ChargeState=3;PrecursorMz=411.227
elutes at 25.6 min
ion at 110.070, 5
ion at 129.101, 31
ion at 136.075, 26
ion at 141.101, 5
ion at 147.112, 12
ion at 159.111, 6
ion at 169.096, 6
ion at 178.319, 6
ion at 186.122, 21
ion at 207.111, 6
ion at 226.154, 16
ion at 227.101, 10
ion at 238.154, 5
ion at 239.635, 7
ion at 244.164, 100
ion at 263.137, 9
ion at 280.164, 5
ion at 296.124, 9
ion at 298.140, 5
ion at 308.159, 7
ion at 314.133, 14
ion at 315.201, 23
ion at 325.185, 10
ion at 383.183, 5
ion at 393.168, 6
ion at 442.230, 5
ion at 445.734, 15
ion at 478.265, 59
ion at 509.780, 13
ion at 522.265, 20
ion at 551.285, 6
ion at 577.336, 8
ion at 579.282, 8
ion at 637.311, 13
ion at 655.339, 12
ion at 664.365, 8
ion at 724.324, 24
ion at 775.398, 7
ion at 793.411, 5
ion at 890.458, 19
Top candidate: NVKPESVYAPK (firm, 99%)
Elemental formula: C56H90N14O17
Theoretical neutral mass: 1230.6608 Da
Observed mass: 1230.659 Da
Labelled peaks:
y1-H2O	129.101
imm Y	136.075
int(AP-CO)	141.101
y1	147.112
int(AP)	169.096
a2	186.122
y2-H2O	226.154
int(PE)	227.101
y4²⁺	239.635
y2	244.164
int(VY)	263.137
int(PES-H2O)	296.124
int(PES)	314.133
y3	315.201
b3-NH3	325.185
int(KPES)	442.230
y8²⁺	445.734
y4	478.265
y9²⁺	509.780
b5-NH3	551.285
y5	577.336
b6	655.339
y6	664.365
y7-H2O	775.398
y7	793.411
y8	890.458

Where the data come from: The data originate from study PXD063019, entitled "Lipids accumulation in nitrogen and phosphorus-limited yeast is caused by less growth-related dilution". Species in the dataset: Yarrowia lipolytica and Rhodotorula toruloides. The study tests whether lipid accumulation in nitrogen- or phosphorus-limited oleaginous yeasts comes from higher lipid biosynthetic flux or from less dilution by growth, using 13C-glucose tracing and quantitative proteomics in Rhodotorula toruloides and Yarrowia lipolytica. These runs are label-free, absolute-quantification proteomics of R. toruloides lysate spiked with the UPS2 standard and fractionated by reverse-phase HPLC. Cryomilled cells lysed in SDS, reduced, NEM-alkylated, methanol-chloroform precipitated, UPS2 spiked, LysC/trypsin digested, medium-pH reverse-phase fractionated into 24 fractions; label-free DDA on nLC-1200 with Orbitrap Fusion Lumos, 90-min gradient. Recorded for this sample: strain: IFO0880; material: cells; method: label-free data-dependent acquisition, Orbitrap Fusion Lumos. Enzymatic digestion was performed using trypsin. Method used for fragmentation: HCD.